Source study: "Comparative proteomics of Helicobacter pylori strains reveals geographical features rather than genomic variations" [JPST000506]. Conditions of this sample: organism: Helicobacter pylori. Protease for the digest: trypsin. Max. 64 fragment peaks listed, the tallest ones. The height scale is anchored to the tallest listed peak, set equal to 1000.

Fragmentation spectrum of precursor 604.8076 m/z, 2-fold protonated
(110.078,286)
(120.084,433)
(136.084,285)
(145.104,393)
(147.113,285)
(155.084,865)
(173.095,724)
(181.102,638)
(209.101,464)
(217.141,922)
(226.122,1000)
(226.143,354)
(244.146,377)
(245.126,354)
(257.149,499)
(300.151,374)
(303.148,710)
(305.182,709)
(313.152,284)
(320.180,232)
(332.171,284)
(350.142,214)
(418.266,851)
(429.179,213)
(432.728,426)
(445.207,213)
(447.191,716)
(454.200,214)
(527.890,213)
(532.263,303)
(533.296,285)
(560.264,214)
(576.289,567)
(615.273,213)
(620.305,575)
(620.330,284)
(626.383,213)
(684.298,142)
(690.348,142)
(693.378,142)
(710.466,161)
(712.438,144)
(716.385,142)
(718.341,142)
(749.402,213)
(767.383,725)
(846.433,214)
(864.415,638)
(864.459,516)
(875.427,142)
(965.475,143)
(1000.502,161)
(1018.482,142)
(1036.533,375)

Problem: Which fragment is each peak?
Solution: 120.08 imm. F, 147.11 y1, 155.08 b2-H2O, 173.10 b2, 226.12 b3-H2O, 245.13 int. PF, 305.18 y3, 350.14 int. FSD, 418.27 y4, 432.73 y8++, 447.19 int. PFSD, 533.30 y5, 560.26 int. PFSDL, 620.33 y6, 749.40 y7-H2O, 767.38 y7, 846.43 y8-H2O, 864.46 y8, 965.48 y9, 1036.53 y10

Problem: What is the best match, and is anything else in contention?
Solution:
- ATATPFSDLGTK, very strong

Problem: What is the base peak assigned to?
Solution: The peak at m/z 226.122 is the ion b3-H2O, which here means the first 3 residues (ATA), charge 1+ after loss of water.

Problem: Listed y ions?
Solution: y1, y3, y4, y5, y6, y7, y8, y9 and y10.